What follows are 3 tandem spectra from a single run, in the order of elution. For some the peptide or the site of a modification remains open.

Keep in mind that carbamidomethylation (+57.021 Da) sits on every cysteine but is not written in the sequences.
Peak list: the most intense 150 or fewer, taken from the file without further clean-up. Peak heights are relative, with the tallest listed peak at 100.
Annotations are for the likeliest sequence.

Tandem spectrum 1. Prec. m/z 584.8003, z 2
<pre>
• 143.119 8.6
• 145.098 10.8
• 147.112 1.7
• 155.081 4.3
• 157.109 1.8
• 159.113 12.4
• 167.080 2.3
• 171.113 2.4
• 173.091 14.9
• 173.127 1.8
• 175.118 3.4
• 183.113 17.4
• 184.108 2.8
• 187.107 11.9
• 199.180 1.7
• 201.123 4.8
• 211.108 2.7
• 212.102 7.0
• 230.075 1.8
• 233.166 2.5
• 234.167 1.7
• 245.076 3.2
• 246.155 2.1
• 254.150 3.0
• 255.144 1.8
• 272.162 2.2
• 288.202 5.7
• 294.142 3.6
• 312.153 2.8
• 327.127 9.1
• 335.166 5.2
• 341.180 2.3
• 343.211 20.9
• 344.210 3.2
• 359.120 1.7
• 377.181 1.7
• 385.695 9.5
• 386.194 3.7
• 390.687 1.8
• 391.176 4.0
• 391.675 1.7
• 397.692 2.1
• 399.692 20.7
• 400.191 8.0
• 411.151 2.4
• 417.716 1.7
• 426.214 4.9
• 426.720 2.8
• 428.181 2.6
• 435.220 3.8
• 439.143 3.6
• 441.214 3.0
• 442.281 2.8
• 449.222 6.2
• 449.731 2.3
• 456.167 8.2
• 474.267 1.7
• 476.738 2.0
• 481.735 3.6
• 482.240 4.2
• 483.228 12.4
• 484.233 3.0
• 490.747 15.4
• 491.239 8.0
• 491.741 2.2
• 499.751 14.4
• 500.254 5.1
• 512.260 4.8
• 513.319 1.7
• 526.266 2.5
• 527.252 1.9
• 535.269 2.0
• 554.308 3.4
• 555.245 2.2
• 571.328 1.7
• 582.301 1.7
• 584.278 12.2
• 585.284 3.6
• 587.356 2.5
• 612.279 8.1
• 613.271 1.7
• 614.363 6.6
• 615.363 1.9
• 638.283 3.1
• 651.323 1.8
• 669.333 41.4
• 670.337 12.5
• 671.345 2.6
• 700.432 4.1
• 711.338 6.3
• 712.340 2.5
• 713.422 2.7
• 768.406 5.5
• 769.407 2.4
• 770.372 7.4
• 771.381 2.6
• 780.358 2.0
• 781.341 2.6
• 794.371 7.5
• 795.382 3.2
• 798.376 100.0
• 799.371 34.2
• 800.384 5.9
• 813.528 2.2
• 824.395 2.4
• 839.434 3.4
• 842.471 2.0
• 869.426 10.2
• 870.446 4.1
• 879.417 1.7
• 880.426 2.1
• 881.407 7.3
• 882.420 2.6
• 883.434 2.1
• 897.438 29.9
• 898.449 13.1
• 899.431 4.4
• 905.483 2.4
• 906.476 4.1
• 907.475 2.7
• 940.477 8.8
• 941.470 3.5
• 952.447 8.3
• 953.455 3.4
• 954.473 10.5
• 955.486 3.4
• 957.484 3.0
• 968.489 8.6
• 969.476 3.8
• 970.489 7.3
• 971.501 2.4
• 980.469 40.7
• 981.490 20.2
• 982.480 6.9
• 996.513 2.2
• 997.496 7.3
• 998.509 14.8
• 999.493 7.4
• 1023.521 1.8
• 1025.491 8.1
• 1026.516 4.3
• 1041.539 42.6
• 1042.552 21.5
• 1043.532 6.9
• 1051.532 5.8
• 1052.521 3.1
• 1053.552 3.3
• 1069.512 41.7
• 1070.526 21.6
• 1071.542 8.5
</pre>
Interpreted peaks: y1 +R = 175.118 | y2 +I = 288.202 | y5 +HED = 669.333 | y5++ = 335.166 | y6 +V = 768.406 | y7 +A = 839.434 | y8 +E = 968.489 | b2 +SI = 201.123 | b8 = 881.407 | y1-H2O = 157.109 | y5-H2O = 651.323 | b2-H2O = 183.113 | b3-H2O = 312.153 | a2 = 173.127 | y5 isotope = 670.337 | y5 2nd isotope = 671.345 | y6 isotope = 769.407
Candidates:
#1 SIEAVHEDIR | about even

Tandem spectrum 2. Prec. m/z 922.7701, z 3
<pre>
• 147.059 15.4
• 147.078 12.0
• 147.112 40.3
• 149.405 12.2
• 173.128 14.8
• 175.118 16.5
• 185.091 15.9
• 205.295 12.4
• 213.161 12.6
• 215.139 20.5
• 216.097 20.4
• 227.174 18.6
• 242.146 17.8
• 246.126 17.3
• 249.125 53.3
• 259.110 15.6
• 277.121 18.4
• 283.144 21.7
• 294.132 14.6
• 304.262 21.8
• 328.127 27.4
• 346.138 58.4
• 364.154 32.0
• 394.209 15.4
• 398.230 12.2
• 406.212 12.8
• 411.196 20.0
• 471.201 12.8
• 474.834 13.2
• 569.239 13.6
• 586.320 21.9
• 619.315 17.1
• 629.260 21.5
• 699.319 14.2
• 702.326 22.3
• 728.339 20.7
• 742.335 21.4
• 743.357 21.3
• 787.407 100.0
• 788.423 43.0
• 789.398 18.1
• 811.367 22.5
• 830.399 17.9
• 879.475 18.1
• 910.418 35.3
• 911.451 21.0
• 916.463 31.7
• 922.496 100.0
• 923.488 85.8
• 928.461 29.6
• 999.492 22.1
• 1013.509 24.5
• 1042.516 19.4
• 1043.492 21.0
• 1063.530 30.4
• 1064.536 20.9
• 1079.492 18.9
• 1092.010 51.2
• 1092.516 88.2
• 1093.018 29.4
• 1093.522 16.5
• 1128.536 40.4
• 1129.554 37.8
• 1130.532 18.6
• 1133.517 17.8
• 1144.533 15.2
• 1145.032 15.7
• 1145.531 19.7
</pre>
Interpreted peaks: none made
Candidates: no confident match

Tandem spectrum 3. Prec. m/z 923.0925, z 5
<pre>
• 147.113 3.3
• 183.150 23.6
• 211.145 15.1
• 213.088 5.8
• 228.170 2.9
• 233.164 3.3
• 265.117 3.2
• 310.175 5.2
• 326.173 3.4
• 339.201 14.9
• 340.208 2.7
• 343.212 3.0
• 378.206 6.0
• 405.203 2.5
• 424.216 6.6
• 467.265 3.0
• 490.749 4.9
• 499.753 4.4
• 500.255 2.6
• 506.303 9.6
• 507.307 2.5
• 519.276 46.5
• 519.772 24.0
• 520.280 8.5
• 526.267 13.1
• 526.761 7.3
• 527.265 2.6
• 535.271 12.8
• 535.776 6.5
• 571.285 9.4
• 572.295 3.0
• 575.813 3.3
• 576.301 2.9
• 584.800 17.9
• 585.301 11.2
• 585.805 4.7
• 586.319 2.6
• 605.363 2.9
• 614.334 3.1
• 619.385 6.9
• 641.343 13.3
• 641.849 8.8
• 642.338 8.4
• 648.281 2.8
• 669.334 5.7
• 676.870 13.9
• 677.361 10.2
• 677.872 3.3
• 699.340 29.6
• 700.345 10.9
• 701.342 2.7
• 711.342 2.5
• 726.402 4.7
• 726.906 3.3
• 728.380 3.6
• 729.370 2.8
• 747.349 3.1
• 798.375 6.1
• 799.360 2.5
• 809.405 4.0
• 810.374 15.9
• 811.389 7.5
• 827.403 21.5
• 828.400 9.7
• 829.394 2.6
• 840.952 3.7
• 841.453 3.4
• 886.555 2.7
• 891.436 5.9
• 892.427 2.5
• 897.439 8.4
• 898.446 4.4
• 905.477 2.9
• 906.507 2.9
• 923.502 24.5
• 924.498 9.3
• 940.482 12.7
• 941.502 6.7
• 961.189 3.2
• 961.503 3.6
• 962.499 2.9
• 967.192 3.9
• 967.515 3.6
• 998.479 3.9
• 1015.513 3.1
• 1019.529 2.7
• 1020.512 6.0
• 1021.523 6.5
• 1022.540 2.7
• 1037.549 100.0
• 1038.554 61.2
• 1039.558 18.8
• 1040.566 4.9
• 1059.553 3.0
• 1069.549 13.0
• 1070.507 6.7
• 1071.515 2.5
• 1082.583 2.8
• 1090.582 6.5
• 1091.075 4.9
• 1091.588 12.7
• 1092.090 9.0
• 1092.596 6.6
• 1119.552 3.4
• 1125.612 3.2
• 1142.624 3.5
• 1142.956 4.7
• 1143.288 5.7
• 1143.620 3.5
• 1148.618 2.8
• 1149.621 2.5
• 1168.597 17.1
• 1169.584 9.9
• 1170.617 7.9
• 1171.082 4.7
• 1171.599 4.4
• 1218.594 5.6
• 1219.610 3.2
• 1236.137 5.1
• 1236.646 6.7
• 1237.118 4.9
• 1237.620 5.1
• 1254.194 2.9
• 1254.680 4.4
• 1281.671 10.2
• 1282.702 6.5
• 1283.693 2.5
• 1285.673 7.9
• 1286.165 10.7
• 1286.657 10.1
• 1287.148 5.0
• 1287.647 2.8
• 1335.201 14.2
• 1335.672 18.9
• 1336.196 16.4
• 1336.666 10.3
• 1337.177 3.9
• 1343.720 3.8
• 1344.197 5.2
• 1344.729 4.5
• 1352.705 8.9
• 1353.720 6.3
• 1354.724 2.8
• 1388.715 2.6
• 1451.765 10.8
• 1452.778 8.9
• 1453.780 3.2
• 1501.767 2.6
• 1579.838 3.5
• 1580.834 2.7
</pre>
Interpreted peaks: none made
Candidates: unknown

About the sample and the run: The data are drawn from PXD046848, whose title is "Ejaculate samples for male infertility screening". In terms of species, the sample is from Homo sapiens. Sample conditions: material: spermatozoa; clinical group: healthy normozoospermic fertile. The digest was prepared with trypsin. For these measurements the instrument was Q Exactive HF.